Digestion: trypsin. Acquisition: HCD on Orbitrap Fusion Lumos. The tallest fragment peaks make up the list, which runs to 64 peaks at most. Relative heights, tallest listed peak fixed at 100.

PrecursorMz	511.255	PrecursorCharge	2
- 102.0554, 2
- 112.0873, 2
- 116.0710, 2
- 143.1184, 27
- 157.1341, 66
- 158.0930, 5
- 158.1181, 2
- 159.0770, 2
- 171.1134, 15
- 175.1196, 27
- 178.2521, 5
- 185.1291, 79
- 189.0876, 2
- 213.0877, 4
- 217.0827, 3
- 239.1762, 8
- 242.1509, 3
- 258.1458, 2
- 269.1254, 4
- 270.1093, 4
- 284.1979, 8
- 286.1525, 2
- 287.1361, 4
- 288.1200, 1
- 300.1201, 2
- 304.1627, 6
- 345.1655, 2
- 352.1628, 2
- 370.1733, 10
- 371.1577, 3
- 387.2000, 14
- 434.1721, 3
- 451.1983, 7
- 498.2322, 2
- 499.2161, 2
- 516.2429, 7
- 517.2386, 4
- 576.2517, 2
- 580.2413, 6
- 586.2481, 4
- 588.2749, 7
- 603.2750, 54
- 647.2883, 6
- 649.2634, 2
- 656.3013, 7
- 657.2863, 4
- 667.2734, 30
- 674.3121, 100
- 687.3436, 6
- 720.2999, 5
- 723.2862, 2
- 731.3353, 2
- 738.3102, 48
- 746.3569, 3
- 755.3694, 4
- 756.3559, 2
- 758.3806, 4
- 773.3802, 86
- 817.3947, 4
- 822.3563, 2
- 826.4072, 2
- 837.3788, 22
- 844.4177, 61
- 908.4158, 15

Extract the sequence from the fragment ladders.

Neutral precursor mass: 1020.495 Da, from m/z 511.255 at charge 2+.

y series, C-terminal end first, starting from the mass of water plus a proton (19.018):
y1 175.1196: +156.1018 = R
y2 304.1627: +129.0431 = E
y3 451.1983: +147.0356 = M(+15.99)
y4 580.2413: +129.0430 = E
y5 667.2734: +87.0321 = S
y6 738.3102: +71.0368 = A
y7 837.3788: +99.0686 = V
y8 908.4158: +71.0370 = A
MH+ - last y ion: 113.09 = L/I

b fragments, read from the N-terminus, starting with one proton (1.007):
b2 185.1291: +184.1218 = a gap that may be A + L/I (this step gives no order)
b3 284.1979: +99.0688 = V

Peptide matched to the spectrum: IAVASEM[Oxidation]ER, computed mass 1020.491 Da. The masses do not tell L from I, so that choice is not read from the ladders.

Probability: 0.99
Peak labels: 102.0554 (imm E), 112.0873 (imm R-NH3), 143.1184 (internal AV-CO), 157.1341 (a2), 158.0930 (y1-NH3), 159.0770 (internal AS), 171.1134 (internal AV), 175.1196 (y1), 185.1291 (b2), 189.0876 (internal SE-CO), 217.0827 (internal SE), 242.1509 (internal AVA), 258.1458 (internal VAS), 270.1093 (internal ASE-H2O), 284.1979 (b3), 286.1525 (y2-H2O), 287.1361 (y2-NH3), 288.1200 (internal ASE), 304.1627 (y2), 387.2000 (y3-CH4SO), 434.1721 (y3-NH3), 451.1983 (y3), 516.2429 (y4-CH4SO), 580.2413 (y4), 603.2750 (y5-CH4SO), 649.2634 (y5-H2O), 667.2734 (y5), 674.3121 (y6-CH4SO), 720.2999 (y6-H2O), 738.3102 (y6), 773.3802 (y7-CH4SO), 837.3788 (y7), 844.4177 (y8-CH4SO), 908.4158 (y8)